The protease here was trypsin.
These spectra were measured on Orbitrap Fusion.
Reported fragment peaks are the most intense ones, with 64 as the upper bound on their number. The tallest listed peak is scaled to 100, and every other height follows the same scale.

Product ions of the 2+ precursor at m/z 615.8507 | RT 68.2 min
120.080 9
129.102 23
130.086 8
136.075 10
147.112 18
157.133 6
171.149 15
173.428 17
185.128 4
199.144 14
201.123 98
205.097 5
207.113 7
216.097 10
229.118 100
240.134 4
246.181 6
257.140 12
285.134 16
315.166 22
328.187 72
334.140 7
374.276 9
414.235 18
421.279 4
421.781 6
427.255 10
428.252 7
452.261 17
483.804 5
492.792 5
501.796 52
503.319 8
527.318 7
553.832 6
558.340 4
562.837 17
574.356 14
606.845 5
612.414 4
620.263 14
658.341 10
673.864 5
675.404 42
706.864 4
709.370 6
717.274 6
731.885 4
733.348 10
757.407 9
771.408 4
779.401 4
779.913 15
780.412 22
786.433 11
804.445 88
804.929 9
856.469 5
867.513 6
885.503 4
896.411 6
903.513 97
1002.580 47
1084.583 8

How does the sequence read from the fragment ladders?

The precursor ion at m/z 615.8507 carries charge 2+, so its neutral mass is 1229.687 Da.

y ladder (C-terminus first), start = water + proton (19.018):
y1 147.112: +128.094 = K
y2 246.181: +99.069 = V
y3 374.276: +128.095 = K
y4 503.319: +129.043 = E
y5 574.356: +71.037 = A
y6 675.404: +101.048 = T
y7 804.445: +129.041 = E
y8 903.513: +99.068 = V
y9 1002.580: +99.067 = V
Beyond the last y ion, up to the whole peptide (MH+): 228.11 = possibly D + L/I, or E + V (order not shown)

From a start of one proton (1.007), the b ions read from the N-terminal end:
b2 229.118: +228.111 = possibly D + L/I, or E + V, or M + P (order not shown)
b3 328.187: +99.069 = V
b4 427.255: +99.068 = V
b(n) 1084.583: +657.328 = an unread stretch
Spacing between the final b ion and MH+ minus water: 128.10 = K

That gives <228.111>VVETAEKVK; these steps do not settle the rest.

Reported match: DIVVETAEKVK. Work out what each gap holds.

DI weighs 228.111, for the gap of 228.111.
Calculated mass 1229.687 Da; observed 1229.687 Da.

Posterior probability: 0.99
Marked peaks: y1 = 147.112; y2 = 246.181; y3 = 374.276; y4 = 503.319; y5 = 574.356; y6 = 675.404; y7 = 804.445; y8 = 903.513; y8²⁺ = 452.261; y9 = 1002.580; y9²⁺ = 501.796; y10²⁺ = 558.340; b2 = 229.118; b3 = 328.187; b4 = 427.255; b10 = 1084.583; y1-H2O = 129.102; y1-NH3 = 130.086; y7-H2O = 786.433; y8-H2O = 885.503; y9-H2O²⁺ = 492.792; a2 = 201.123; precursor-H2O²⁺ = 606.845; VV-CO internal = 171.149; VV internal = 199.144; AEKV internal = 428.252